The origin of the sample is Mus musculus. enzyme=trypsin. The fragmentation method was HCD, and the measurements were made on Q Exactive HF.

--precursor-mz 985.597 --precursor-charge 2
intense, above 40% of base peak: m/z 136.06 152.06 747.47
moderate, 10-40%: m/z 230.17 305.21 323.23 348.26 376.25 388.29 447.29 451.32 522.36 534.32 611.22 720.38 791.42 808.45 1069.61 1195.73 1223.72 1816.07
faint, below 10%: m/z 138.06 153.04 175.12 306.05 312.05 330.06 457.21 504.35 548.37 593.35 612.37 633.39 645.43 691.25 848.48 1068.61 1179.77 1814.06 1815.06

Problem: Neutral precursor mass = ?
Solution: 1969.179 Da, found by subtracting 1.00728 from the m/z and multiplying the difference by 2.

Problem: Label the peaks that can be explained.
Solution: y1 +K[TMTpro] (451.32), y2 +A (522.36), y4 +PQ (747.47), y5 +K[TMTpro] (1179.77), b1 +[TMTpro]-A (376.25), b2 +A (447.29), b3 +S (534.32), b5 +GE (720.38), b6 +A (791.42), b7 +K[TMTpro] (1223.72), b7^2+ (612.37), y2-H2O (504.35), y3-NH3 (633.39), a1 (348.26), a7 (1195.73), intact tag (305.21)

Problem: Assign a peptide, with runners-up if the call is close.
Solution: [TMTpro]-AASGEAK[TMTpro]PQAK[TMTpro] (99%)

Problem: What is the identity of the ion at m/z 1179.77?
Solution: m/z 1179.77, ion y5, the last 5 residues (KPQAK), charge 1+.

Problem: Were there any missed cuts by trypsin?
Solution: None present.

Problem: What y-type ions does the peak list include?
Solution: y1, y2, y4 and y5.